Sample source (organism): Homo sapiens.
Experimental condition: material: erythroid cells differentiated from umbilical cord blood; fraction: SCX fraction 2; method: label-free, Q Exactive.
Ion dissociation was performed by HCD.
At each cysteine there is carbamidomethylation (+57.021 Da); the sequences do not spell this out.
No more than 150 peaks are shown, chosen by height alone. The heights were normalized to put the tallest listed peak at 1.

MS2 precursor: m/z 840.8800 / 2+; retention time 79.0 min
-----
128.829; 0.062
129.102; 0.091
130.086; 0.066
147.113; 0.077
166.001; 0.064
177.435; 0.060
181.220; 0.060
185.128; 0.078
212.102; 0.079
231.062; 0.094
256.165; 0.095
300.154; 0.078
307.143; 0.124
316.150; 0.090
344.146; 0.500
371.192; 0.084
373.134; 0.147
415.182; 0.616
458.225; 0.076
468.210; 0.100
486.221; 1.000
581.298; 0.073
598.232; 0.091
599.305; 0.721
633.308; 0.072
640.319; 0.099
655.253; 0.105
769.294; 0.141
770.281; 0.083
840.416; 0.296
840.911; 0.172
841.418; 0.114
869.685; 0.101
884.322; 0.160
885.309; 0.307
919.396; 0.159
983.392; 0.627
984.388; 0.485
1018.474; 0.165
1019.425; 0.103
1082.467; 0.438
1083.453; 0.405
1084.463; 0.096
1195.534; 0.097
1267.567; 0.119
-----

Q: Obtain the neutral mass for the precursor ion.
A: In daltons, 1679.745, from (m/z − 1.00728) × 2.

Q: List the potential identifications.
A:
- DDIAALVVDNGSGM[+15.9949]CK [99%]

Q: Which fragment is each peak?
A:
129.102 y1-18
130.086 y1-17
147.113 y1
185.128 internal IA
231.062 b2
256.165 internal IAA
300.154 internal DIA
307.143 y2
316.150 a3
344.146 b3
371.192 internal DIAA
415.182 b4
458.225 a5
468.210 b5-18
486.221 b5
581.298 b6-18
598.232 y5
599.305 b6
655.253 y6
769.294 y7
884.322 y8
919.396 y9-64
983.392 y9
984.388 y9 iso1
1082.467 y10
1195.534 y11

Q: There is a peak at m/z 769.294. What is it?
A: m/z 769.294 is assigned as y7, that is, the last 7 residues (NGSGMCK), charge 1+.